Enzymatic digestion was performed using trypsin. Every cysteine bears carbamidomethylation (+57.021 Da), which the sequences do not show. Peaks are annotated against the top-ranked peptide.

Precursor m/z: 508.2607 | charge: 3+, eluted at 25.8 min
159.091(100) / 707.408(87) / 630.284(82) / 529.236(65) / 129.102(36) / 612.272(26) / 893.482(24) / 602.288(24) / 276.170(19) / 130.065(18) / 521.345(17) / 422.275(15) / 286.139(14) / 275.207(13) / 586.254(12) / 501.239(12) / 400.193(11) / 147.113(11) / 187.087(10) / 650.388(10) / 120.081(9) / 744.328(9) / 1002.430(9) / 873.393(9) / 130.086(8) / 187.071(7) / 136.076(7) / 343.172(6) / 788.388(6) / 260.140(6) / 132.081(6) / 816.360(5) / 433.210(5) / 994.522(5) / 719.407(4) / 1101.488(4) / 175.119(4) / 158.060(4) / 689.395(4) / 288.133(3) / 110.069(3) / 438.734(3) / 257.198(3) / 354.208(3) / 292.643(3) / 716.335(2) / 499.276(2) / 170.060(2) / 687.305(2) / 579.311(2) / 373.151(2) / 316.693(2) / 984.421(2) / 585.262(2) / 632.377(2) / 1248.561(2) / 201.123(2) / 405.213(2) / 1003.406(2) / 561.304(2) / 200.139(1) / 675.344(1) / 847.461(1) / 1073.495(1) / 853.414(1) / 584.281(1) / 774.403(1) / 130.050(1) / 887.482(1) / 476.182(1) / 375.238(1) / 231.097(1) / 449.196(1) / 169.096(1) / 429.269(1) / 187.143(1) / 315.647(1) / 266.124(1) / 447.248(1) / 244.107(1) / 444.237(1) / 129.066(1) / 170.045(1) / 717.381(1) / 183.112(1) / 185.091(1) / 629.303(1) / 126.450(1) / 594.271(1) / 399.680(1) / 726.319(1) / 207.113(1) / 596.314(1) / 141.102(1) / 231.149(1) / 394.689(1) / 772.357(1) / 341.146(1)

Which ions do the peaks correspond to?
- y1 +K, 147.113
- y2 +K, 275.207
- y3 +F, 422.275
- y4 +V, 521.345
- y5 +E, 650.388
- y6 +G, 707.408
- y6++, 354.208
- y7 +W, 893.482
- y7++, 447.248
- y8 +T, 994.522
- b3 +RGE, 343.172
- b4 +G, 400.193
- b5 +E, 529.236
- b6 +T, 630.284
- b6++, 315.647
- b7 +W, 816.360
- b8 +G, 873.393
- b9 +E, 1002.430
- b10 +V, 1101.488
- b11 +F, 1248.561
- y1-H2O, 129.102
- y1-NH3, 130.086
- y2-H2O, 257.198
- y5-H2O, 632.377
- y5-H2O++, 316.693
- y6-H2O, 689.395
- y7-NH3++, 438.734
- b6-H2O, 612.272
- b7-H2O++, 399.680
- b9-H2O, 984.421
- a5, 501.239
- a6, 602.288
- a10, 1073.495
- internal GE, 187.071
- internal ET, 231.097
- internal WG, 244.107
- internal TW-CO, 260.140
- internal FK, 276.170
- internal GEV, 286.139
- internal TW, 288.133
- internal WGE, 373.151
- internal VFK, 375.238
- internal GEVF, 433.210
- F immonium, 120.081
- W immonium, 159.091

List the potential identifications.
RGEGETWGEVFKK
Confidence in the match: firm

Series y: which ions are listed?
y1, y2, y3, y4, y5, y6, y7 and y8.

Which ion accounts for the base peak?
m/z 159.091 is identified as W immonium, representing the immonium ion of tryptophan.

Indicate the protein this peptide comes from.
DUF952 domain protein (SMACR_06556, A0A8S9A011), residues 110 to 122.

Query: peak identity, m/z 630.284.
m/z 630.284 corresponds to b6, i.e. the first 6 residues (RGEGET), charge 1+.